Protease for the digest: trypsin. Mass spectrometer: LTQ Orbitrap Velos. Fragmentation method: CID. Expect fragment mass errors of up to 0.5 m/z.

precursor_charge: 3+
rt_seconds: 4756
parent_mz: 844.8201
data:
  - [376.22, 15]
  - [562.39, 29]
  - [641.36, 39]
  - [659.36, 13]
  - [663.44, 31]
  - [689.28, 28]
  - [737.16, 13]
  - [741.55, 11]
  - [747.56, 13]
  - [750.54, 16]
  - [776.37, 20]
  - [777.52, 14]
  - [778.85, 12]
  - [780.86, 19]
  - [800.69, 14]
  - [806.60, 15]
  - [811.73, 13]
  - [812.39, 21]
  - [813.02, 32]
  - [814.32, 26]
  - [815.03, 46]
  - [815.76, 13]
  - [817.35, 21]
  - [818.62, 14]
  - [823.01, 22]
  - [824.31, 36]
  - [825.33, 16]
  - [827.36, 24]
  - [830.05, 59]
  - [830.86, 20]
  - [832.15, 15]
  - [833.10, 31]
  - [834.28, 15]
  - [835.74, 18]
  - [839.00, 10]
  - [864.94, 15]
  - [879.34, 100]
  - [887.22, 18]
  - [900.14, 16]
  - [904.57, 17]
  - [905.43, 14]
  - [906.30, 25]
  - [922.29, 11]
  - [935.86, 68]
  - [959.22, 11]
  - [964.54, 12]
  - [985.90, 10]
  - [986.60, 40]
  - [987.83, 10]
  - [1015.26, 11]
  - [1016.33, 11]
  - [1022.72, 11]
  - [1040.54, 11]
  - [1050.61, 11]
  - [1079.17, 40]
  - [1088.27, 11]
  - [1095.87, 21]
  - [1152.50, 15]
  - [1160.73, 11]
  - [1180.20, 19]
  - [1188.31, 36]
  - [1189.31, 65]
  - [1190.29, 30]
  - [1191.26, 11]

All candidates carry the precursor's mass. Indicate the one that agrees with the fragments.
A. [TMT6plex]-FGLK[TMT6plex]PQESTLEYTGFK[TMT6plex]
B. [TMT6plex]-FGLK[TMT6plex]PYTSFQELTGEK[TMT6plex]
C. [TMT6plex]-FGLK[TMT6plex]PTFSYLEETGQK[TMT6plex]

[TMT6plex]-FGLK[TMT6plex]PYTSFQELTGEK[TMT6plex] (B). Counting the matched b and y ions gives 5 for A, 14 for B and 9 for C.

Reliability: high
Fragment matches: 879.34 b11^2+, 935.86 b12^2+, 663.44 y4, 562.39 y3, 776.37 y5, 904.57 b4, 750.54 b9^2+, 376.22 y1, 839.00 prec-H2O^3+